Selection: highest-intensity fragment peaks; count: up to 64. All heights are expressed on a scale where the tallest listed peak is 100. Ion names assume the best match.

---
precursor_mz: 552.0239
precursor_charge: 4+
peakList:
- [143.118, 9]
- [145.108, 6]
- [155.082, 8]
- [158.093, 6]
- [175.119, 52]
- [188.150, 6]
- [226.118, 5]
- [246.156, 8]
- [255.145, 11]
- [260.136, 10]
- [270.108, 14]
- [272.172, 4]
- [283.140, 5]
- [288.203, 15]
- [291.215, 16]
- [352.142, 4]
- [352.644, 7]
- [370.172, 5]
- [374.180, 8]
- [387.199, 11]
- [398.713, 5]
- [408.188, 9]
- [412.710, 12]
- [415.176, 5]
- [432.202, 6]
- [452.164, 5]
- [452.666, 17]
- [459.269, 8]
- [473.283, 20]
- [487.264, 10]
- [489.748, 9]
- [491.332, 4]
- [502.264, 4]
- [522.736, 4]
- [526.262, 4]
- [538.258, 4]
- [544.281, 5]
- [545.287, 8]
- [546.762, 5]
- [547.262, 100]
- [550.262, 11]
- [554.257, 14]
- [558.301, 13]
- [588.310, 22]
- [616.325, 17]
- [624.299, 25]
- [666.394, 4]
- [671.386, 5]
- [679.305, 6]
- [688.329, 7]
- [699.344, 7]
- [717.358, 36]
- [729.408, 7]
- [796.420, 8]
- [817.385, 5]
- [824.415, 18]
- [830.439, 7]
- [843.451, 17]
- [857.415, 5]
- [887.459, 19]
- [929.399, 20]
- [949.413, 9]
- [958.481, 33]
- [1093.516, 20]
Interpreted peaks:
145.108  cleaved tag
155.082  int PG
158.093  y1-NH3
175.119  y1
226.118  int GAP
246.156  y2
270.108  int PGD
283.140  int GAPG
412.710  b6²⁺
473.283  y4
489.748  b8²⁺
538.258  b9-H2O²⁺
547.262  b9²⁺
588.310  y5
624.299  b11²⁺
688.329  b13²⁺
699.344  y6-H2O
717.358  y6
796.420  a6
824.415  b6
830.439  y7
887.459  y8
1093.516  b9
Suggested sequence: [iTRAQ4plex]-HREEGAPGDPGAGLEDNLAR
Confidence in the match: confident
PTMs: an iTRAQ 4-plex tag on the N-terminus
Chemical formula: C88[13C]3H145N30[15N]O33
Bonds covered: 11 of 19
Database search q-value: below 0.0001

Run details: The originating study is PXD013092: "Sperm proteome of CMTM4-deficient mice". The sample analysed here came from Mus musculus. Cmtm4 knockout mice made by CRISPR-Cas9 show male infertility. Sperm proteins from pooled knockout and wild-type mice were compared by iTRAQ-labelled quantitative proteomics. Experimental condition: material: sperm; itraq mix: Cmtm4 knockout and wild type. The proteins were cleaved with trypsin. Analysis was carried out on Q Exactive.